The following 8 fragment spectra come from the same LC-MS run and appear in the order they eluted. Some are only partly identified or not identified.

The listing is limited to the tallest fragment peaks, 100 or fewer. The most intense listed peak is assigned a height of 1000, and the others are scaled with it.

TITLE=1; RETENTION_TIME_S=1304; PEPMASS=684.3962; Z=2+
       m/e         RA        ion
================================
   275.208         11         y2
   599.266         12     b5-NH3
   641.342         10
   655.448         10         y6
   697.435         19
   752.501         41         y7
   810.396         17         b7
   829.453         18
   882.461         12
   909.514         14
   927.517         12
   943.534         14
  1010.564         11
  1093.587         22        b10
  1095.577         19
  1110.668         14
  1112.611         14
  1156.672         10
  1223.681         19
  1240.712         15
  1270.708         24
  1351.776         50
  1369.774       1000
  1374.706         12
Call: KEETQPPVALKK, probability 90%
Monoisotopic mass: 1366.7820 Da

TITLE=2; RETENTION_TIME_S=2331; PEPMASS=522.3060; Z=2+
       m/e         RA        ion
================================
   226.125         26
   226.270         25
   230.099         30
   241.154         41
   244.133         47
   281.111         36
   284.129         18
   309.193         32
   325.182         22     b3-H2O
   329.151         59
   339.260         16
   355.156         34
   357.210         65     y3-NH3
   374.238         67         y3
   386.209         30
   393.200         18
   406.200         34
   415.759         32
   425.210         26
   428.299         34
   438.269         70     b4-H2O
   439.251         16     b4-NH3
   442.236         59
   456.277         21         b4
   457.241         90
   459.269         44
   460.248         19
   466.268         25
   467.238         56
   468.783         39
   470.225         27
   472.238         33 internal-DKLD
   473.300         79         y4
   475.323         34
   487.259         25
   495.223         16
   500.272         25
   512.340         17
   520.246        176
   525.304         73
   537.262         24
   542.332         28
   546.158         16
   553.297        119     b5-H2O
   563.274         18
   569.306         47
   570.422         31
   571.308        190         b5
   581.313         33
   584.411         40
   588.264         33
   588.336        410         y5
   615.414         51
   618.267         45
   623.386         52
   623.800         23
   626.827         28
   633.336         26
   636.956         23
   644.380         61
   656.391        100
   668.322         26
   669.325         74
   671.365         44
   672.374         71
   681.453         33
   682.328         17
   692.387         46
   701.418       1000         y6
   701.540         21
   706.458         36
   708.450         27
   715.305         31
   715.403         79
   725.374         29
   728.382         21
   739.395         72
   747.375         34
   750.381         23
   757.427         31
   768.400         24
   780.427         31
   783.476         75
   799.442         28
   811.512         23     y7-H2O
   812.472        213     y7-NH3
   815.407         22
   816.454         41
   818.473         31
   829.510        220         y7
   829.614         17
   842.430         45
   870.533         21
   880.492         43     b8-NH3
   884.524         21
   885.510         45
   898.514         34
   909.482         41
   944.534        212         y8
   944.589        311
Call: VDKLDVNIK, probability 99%
Monoisotopic mass: 1042.6023 Da

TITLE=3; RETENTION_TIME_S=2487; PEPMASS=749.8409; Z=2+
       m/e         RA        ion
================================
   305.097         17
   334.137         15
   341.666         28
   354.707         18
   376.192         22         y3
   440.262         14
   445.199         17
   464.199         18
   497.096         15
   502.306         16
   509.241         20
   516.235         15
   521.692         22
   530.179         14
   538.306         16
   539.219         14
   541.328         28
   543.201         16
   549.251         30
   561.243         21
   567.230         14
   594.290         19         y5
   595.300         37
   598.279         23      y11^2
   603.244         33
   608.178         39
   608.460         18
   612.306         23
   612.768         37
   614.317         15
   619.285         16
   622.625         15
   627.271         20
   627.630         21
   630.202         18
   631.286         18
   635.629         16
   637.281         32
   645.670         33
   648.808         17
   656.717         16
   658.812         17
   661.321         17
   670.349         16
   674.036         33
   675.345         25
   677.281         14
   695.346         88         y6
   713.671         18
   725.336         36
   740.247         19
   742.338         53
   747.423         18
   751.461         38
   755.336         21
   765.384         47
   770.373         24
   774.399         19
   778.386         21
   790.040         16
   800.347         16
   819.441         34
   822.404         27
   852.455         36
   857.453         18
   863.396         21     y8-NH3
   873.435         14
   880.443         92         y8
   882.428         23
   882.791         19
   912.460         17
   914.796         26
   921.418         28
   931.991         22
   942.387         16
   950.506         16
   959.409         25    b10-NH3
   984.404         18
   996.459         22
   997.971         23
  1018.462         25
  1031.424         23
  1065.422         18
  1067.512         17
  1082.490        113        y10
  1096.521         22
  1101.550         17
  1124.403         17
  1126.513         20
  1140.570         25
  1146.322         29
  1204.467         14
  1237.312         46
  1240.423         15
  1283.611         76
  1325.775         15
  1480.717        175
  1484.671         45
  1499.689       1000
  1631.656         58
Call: SESLSDNATAFSNR, probability 90%
Monoisotopic mass: 1497.6696 Da

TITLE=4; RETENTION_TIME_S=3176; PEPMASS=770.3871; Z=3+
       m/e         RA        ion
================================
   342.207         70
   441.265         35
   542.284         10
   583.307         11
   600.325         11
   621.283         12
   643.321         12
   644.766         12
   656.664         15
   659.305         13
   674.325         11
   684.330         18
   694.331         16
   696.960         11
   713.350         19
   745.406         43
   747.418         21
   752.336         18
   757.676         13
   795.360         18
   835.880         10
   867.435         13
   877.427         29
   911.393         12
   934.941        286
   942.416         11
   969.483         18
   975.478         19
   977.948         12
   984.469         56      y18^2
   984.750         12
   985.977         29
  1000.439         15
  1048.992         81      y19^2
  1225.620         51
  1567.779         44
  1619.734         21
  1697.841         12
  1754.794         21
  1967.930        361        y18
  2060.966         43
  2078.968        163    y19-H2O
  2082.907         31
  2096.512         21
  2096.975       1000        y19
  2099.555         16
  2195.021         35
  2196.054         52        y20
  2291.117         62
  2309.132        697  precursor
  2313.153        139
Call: LVEDLIQESMAKGDFDNLSGK, probability 60%

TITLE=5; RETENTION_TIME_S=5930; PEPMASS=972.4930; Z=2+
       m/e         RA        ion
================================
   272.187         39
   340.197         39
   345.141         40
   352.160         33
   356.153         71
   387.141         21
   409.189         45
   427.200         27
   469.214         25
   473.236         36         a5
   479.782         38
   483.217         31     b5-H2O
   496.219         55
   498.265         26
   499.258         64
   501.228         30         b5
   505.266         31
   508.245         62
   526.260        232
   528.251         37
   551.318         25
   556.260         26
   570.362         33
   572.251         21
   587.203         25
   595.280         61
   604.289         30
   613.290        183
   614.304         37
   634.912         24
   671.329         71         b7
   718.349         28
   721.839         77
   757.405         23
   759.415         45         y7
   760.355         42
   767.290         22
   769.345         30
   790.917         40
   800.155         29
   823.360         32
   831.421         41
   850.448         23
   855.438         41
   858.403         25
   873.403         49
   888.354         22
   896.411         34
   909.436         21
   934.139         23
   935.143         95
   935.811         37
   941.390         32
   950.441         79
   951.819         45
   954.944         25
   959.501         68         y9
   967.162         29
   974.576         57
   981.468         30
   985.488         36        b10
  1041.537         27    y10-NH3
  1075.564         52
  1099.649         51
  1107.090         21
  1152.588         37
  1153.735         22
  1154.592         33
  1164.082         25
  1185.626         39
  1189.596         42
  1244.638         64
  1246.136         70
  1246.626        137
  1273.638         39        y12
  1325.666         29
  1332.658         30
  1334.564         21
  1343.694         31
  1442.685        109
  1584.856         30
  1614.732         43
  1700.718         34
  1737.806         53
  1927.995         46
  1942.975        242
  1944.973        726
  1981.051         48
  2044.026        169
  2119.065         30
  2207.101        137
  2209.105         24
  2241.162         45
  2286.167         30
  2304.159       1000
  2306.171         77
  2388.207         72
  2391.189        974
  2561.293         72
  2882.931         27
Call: GVNTEAVSQVEAAVM[Oxidation]AVPR, probability 60%

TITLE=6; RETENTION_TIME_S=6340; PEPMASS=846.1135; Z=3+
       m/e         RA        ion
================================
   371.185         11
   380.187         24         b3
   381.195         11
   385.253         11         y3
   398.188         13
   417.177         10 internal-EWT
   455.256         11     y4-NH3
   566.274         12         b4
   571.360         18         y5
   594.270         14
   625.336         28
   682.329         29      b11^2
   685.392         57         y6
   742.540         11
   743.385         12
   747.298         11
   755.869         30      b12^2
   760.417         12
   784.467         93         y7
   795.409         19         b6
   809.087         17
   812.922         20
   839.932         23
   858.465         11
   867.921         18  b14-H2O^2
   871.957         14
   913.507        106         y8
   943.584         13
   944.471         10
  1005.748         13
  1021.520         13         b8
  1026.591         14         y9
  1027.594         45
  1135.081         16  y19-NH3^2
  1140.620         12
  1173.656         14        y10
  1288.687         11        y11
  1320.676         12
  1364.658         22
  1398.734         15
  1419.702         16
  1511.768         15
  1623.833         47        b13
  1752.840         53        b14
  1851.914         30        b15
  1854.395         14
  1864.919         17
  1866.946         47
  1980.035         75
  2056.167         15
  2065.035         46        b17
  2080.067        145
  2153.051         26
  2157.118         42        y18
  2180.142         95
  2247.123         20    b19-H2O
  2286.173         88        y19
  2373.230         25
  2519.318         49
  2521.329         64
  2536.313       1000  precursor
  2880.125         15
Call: LHEWTKPENLDFIEVNVSLPR, probability 99%
Monoisotopic mass: 2535.3122 Da

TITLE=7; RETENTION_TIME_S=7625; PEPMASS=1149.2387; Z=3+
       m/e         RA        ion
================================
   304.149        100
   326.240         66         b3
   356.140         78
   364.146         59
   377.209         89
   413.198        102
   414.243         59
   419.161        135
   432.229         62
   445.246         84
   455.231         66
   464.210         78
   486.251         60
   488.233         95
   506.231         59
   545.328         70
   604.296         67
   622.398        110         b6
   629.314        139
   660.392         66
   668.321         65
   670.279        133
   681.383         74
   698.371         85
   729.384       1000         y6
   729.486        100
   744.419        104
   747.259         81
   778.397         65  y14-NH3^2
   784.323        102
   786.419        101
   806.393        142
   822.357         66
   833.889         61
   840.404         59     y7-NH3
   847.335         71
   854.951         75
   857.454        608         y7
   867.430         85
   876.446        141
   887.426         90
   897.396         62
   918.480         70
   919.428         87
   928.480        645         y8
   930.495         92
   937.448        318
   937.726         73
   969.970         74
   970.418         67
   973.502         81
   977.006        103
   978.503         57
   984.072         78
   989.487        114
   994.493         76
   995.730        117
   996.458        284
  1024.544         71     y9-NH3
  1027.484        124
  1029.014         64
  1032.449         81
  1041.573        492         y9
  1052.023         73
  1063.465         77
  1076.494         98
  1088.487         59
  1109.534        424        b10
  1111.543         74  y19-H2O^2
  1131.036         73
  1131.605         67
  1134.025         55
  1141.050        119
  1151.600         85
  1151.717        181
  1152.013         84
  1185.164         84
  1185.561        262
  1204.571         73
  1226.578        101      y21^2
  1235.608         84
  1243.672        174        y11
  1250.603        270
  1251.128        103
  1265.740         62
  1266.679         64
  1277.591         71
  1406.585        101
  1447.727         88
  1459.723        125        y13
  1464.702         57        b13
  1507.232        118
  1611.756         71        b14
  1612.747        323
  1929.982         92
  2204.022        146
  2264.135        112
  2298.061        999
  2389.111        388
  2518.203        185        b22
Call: VLLPAQDQEDPEEFYVLSETTLAQPQSLER, probability 90%
Monoisotopic mass: 3444.6937 Da

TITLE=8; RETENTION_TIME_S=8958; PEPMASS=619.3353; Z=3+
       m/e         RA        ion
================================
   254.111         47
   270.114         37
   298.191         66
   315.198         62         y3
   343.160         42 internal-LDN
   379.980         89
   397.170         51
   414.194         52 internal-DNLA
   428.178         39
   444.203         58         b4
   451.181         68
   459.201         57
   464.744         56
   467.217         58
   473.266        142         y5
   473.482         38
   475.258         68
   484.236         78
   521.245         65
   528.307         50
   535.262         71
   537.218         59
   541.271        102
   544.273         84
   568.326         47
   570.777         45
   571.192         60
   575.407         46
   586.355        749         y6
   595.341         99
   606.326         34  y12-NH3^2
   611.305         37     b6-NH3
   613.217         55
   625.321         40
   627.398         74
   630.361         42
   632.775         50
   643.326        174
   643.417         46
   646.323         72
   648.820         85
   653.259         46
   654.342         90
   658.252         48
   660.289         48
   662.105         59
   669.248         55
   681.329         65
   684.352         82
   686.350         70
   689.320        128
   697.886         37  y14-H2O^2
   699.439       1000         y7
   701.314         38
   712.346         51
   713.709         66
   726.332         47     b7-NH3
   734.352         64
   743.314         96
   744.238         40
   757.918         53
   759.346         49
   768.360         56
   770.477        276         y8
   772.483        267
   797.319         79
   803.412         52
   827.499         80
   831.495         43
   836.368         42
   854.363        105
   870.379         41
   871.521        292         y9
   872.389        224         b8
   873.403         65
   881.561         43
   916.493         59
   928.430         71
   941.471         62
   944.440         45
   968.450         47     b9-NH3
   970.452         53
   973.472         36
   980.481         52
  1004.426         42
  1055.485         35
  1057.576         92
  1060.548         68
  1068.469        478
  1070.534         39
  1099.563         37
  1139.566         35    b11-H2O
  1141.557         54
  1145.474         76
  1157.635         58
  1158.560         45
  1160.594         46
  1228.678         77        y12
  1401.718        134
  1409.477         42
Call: TLDNLADELTAILSAPAK, probability 99%
Monoisotopic mass: 1854.9939 Da

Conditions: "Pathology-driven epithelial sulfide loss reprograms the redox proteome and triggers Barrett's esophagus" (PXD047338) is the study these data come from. Derived from Homo sapiens. Sample conditions: material: esophageal biopsy. Protease used: trypsin. Spectrometer: timsTOF Pro 2.